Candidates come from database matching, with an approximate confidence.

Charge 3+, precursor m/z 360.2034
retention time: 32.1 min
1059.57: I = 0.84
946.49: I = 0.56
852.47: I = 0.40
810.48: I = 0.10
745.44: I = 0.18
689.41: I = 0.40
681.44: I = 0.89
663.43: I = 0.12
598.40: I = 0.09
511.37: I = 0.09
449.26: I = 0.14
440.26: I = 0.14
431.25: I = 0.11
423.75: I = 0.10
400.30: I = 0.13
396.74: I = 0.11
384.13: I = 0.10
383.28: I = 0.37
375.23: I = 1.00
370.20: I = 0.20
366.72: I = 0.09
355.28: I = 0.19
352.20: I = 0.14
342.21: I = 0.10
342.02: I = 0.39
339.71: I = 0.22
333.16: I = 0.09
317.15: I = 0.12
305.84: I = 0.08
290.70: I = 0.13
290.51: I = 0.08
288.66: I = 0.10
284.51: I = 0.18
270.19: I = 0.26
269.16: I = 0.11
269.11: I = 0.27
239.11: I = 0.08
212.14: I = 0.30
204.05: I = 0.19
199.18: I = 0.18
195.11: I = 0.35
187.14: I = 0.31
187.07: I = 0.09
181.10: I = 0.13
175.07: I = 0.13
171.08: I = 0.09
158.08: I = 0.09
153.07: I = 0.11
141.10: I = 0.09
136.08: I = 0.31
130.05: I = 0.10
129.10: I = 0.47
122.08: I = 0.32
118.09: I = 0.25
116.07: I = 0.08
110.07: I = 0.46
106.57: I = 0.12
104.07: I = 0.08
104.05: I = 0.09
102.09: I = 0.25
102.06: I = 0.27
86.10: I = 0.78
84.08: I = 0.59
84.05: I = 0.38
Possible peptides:
1. RLIKSM[Oxidation]ESV - 0.99
Precursor mass error: +2.9 ppm
Cleavages seen: 6 of 8
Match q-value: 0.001
Taxon: Homo sapiens
Neutral mass: 1077.588 Da
Explained peaks:
| m/z | ion |
|---|---|
| 84.05 | imm E-H2O |
| 84.08 | imm K-NH3 |
| 86.10 | imm L/I |
| 102.06 | imm E |
| 104.05 | imm M |
| 118.09 | y1 |
| 270.19 | b2 |
| 290.70 | b5-H2O(2+) |
| 355.28 | a3 |
| 383.28 | b3 |
| 511.37 | b4 |
| 598.40 | b5 |
| 681.44 | b6-CH4SO |
| 745.44 | b6 |

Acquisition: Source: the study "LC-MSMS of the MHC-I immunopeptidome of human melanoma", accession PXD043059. Sample from Homo sapiens. Conditions of this sample: extract: MHC class I immunoprecipitated peptides. The peptides went into the measurement without being digested by a protease. Mass spectrometer: orbitrap.